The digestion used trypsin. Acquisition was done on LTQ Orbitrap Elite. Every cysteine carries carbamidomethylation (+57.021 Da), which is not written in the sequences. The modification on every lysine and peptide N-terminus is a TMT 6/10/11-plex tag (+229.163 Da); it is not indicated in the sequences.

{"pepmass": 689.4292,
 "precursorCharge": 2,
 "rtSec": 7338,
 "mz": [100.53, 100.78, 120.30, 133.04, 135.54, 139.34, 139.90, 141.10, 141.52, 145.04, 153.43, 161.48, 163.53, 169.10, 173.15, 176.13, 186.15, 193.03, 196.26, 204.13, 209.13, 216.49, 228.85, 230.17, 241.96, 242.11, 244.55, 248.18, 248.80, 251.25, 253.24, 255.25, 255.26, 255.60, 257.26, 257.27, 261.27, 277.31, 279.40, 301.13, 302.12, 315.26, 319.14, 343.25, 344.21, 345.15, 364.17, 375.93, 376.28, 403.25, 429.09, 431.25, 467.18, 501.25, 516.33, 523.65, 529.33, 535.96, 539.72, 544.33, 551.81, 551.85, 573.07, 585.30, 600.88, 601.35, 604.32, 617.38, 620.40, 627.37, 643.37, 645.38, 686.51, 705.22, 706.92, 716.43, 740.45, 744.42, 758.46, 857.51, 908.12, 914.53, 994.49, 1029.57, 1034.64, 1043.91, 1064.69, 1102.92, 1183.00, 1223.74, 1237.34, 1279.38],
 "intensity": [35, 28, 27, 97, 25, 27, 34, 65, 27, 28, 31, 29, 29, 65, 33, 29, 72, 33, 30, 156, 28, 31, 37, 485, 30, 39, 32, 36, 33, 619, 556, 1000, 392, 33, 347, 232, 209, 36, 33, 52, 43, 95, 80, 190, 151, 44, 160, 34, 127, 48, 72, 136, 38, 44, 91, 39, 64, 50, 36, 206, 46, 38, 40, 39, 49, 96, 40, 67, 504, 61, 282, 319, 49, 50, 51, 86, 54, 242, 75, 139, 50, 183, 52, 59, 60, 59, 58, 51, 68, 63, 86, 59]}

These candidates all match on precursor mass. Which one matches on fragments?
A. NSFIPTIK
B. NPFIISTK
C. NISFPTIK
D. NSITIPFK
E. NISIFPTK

NSITIPFK, candidate D. Matching b and y ions: 4 for A, 3 for B, 4 for C, 8 for D and 4 for E.

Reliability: 90%
Fragment ions: 620.40 = y3, 230.17 = intact tag, 645.38 = b4, 544.33 = b3, 344.21 = b1, 431.25 = b2, 376.28 = y1, 516.33 = a3, 758.46 = b5, 617.38 = a4, 627.37 = b4-H2O, 1034.64 = y7, 740.45 = b5-H2O, 403.25 = a2